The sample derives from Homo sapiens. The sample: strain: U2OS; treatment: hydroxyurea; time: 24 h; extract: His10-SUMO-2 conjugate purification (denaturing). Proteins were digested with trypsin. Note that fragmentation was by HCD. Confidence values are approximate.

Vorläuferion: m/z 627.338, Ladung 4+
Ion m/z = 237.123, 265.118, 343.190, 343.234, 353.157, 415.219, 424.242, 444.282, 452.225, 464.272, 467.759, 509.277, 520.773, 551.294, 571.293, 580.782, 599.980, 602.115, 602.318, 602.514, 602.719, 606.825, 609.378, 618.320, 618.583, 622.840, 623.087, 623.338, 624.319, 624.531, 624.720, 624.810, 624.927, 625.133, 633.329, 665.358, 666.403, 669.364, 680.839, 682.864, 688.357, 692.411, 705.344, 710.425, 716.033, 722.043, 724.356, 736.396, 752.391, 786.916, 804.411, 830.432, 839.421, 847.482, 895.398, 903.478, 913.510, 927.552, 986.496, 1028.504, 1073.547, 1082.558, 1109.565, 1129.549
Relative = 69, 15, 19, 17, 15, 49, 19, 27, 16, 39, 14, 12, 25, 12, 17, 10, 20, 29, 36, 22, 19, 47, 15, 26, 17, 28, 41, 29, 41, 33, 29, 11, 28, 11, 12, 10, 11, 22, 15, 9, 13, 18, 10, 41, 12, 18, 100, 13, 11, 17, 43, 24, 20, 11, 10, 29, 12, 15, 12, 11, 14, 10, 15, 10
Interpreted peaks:
y3 +PVK 343.23
y4 +T 444.28
y8 913.51
y13^2 736.40
y14^2 +T 786.92
y15^2 +S 830.43
b5 609.38
b6 +T 710.43
b7 +H 847.48
b7^2 424.24
b8^2 +S 467.76
b11^2 +TTE 633.33
b12^2 +V 682.86
b18^3 688.36
b19^2 +T 1082.56
b19^3 722.04
b6-H2O 692.41
b9-H2O^2 509.28
b11-H2O^2 624.32
b11-NH3^2 624.81
b19-H2O^2 1073.55
precursor-H2O^4 622.84
precursor-NH3^4 623.09
precursor-NH3^4 M+1 623.34
Match: RPELLTHSTTEVTQPRTN(deam)TPVK
Match confidence: 90%
Chemical formula: C107H180N32O37
Monoisotopic mass: 2505.3187 Da
Share of listed intensity explained: 33%
Backbone bonds with an ion: 10 of 21
Measured neutral mass: 2505.323 Da
Order not fixed by the main ion series: R1-L5, T10-E11, T13-Q14, P15-N18, P20-K22